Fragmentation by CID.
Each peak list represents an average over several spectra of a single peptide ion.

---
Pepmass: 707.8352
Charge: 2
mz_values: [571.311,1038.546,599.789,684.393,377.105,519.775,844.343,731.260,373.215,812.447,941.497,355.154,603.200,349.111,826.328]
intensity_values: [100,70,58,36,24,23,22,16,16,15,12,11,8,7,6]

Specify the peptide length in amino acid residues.
12 residues.

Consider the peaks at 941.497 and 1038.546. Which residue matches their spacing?
Subtraction gives 97.049, which matches the residue mass of proline (P) (97.053).

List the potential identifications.
TDC[Carbamidomethyl]PEQLPTPTR
Match confidence: 99%

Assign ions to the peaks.
  373.215 y3
  571.311 y5
  684.393 y6
  812.447 y7
  941.497 y8
  1038.546 y9
  519.775 y9++
  599.789 y10++
  377.105 b3
  603.200 b5
  731.260 b6
  844.343 b7
  826.328 b7-H2O
  349.111 a3
  355.154 internal-PEQ

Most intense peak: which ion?
The signal at m/z 571.311 is annotated y5: the last 5 residues (PTPTR), charge 1+.

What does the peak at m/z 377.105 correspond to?
You are looking at b3 at m/z 377.105, which corresponds to the first 3 residues (TDC), charge 1+.

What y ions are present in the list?
y3, y5, y6, y7, y8, y9 and y10.